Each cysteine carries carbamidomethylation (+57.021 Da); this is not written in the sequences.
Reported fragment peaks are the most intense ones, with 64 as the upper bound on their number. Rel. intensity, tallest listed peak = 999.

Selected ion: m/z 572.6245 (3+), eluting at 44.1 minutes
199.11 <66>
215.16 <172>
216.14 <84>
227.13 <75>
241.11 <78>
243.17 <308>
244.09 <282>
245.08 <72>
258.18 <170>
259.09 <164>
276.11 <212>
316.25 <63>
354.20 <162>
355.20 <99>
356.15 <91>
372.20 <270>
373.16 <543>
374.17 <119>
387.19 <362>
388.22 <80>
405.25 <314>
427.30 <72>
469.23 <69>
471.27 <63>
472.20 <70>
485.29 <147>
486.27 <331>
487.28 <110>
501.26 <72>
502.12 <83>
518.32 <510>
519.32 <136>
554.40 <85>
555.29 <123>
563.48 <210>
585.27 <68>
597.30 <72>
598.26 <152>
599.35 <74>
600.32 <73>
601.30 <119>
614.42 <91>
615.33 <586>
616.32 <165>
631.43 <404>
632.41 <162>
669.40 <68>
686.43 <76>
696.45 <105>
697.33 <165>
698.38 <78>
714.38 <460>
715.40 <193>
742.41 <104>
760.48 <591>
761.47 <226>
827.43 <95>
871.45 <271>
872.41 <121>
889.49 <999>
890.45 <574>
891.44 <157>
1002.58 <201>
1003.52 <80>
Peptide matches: {"NEEIEVIEELLEEK": "firm"}
PTMs: none; Theoretical neutral mass: 1714.8513 Da; Precursor error: +0.2 ppm; Intensity explained: 74%; Cleavages seen: 10 of 13; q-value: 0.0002; Order taken from the database: N1-E3, E13-K14
What each peak is: 276.11: y2, 405.25: y3, 518.32: y4, 631.43: y5, 316.25: y5++, 760.48: y6, 889.49: y7, 1002.58: y8, 502.12: y8++, 373.16: b3, 486.27: b4, 615.33: b5, 714.38: b6, 827.43: b7, 258.18: y2-H2O, 387.19: y3-H2O, 501.26: y4-NH3, 614.42: y5-NH3, 742.41: y6-H2O, 871.45: y7-H2O, 227.13: b2-NH3, 469.23: b4-NH3, 597.30: b5-H2O, 598.26: b5-NH3, 696.45: b6-H2O, 697.33: b6-NH3, 686.43: a6, 374.17: b3 isotope, 487.28: b4 isotope, 519.32: y4 isotope, 599.35: b5-NH3 isotope, 616.32: b5 isotope, 632.41: y5 isotope, 698.38: b6-NH3 isotope, 715.40: b6 isotope, 761.47: y6 isotope, 872.41: y7-H2O isotope, 890.45: y7 isotope, 1003.52: y8 isotope

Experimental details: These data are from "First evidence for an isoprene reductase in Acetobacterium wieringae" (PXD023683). Sample conditions: organism: enrichment culture (Acetobacterium wieringae and Comamonas sp.); material: cells; medium: H2/bicarbonate minimal medium; treatment: isoprene; time: 10 days. Proteins were proteolysed with trypsin. Recorded with HCD fragmentation (instrument: Orbitrap Fusion Lumos). Low-resolution MS/MS; allow 0.5 m/z on fragment masses.